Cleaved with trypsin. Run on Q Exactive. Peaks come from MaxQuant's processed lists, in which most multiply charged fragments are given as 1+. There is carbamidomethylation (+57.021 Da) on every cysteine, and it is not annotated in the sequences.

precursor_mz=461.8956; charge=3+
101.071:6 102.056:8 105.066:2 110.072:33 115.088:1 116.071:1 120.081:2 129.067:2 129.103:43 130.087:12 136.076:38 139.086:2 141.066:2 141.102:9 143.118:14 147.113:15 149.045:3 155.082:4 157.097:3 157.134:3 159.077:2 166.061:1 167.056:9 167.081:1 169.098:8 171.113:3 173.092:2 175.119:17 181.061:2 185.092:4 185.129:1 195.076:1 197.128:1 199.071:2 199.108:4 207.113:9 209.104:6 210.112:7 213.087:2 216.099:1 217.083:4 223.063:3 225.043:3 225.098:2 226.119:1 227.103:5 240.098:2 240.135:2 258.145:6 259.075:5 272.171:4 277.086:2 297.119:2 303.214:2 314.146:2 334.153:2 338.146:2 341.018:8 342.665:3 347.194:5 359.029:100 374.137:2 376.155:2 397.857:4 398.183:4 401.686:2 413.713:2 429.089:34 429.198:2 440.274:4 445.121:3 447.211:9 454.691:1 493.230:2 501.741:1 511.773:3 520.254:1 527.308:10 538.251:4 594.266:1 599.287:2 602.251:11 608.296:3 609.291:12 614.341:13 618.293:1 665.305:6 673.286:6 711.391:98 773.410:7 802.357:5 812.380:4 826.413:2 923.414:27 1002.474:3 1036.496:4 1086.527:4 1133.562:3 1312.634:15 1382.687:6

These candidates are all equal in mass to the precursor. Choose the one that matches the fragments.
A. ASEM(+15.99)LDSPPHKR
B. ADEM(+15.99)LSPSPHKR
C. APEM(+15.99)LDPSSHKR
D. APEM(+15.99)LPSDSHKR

Option C.

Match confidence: 0.99
Explained peaks: [(175.119, "y1"), (303.214, "y2"), (440.274, "y3"), (527.308, "y4"), (614.341, "y5"), (711.391, "y6"), (826.413, "y7"), (413.713, "y7^2+"), (1086.527, "y9"), (608.296, "y10^2+"), (1312.634, "y11"), (169.098, "b2"), (673.286, "b6"), (347.194, "y6-H2O^2+"), (599.287, "y10-H2O^2+"), (609.291, "b6-CH4SO"), (141.102, "a2"), (374.137, "PEM(+15.99) internal"), (376.155, "M(+15.99)LD internal"), (602.251, "PEM(+15.99)LD internal"), (102.056, "Imm-E"), (110.072, "Imm-H")]